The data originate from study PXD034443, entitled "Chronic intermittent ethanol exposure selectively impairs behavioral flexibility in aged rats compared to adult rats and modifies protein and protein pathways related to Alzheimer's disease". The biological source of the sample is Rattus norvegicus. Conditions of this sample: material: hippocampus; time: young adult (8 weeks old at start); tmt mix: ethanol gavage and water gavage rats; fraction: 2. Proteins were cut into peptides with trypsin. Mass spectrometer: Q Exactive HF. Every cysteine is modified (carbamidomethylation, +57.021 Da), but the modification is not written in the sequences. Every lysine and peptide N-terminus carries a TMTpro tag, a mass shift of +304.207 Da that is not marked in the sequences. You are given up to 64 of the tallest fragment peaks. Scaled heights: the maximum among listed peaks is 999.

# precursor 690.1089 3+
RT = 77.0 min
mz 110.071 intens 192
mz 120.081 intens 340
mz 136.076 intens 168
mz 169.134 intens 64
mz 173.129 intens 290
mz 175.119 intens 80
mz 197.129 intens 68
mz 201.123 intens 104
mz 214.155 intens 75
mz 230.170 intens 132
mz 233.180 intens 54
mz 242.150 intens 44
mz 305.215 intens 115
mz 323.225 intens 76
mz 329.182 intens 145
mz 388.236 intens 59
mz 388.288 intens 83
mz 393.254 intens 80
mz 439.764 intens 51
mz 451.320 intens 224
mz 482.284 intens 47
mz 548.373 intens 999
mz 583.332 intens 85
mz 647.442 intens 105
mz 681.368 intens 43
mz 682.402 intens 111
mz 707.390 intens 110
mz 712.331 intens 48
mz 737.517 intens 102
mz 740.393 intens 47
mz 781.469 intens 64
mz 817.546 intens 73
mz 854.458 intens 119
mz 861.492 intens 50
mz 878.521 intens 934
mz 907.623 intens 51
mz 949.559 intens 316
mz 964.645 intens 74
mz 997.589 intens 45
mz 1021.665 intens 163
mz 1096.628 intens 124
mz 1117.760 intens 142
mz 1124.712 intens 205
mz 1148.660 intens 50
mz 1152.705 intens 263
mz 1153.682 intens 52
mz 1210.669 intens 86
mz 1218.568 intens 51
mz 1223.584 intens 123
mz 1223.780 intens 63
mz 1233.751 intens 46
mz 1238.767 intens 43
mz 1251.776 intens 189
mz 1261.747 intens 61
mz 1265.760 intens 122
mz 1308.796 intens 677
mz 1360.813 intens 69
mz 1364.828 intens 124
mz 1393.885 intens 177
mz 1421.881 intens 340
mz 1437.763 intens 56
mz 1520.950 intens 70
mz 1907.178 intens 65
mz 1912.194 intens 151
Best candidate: KINGMVGLVPK
Conf.: 99%
Mods: only the fixed ones
Molecular formula: C76[13C]21H169N17[15N]6O22S
Error: -0.5 ppm
Cleavages seen: 9 of 10
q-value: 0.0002
Organism: Rattus norvegicus
Peak annotations: 548.373 y2 | 1308.796 b7 | 1421.881 b8 | 1152.705 b5 | 451.320 y1 | 1124.712 a5 | 1251.776 b6 | 1393.885 a8 | 1021.665 b4 | 305.215 tag ion | 647.442 y3 | 737.517 b1 | 964.645 b3 | 817.546 y5 | 1520.950 b9 | 1223.780 a6